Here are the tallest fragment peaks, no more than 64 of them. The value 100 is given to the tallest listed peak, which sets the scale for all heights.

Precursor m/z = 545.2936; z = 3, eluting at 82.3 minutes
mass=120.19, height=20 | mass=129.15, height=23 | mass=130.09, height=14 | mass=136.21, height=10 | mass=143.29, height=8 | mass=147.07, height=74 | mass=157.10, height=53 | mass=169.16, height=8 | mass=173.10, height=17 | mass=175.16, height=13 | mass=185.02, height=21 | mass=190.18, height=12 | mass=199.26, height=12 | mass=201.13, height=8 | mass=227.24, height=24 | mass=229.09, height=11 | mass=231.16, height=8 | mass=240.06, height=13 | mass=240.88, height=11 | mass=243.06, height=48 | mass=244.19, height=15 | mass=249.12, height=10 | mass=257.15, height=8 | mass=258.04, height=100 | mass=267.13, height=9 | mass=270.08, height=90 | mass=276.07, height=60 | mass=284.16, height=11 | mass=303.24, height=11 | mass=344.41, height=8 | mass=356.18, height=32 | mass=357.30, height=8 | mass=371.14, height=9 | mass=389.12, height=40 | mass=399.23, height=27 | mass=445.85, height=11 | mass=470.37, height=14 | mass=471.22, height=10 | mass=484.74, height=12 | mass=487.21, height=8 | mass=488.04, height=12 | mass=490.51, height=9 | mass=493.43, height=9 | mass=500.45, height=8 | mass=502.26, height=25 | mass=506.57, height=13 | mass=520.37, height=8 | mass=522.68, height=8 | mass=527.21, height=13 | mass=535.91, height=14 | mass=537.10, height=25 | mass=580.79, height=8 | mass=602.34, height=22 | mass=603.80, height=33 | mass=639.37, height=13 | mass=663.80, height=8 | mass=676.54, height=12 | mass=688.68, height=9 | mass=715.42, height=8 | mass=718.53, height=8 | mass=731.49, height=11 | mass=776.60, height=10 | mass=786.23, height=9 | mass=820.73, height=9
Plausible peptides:
1. [+43.0058]-EALAGPISHLVEQAR: 40%
Measured neutral mass: 1632.859 Da
Identified fragments:
157.10 → y(1)-H2O
173.10 → b(1)
175.16 → y(1)
356.18 → y(3)-H2O
470.37 → y(8) 2+
602.34 → y(5)
603.80 → y(11) 2+
639.37 → y(12) 2+
715.42 → y(6)
731.49 → y(14) 2+

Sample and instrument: The sample analysed here came from Methylorubrum extorquens PA1. Conditions of this sample: strain: PA1; material: bacterial cells. Proteolysis was carried out with trypsin. Note that the data were acquired on Orbitrap Fusion with HCD fragmentation. Fragments were measured at unit resolution, so match them within 0.5 m/z.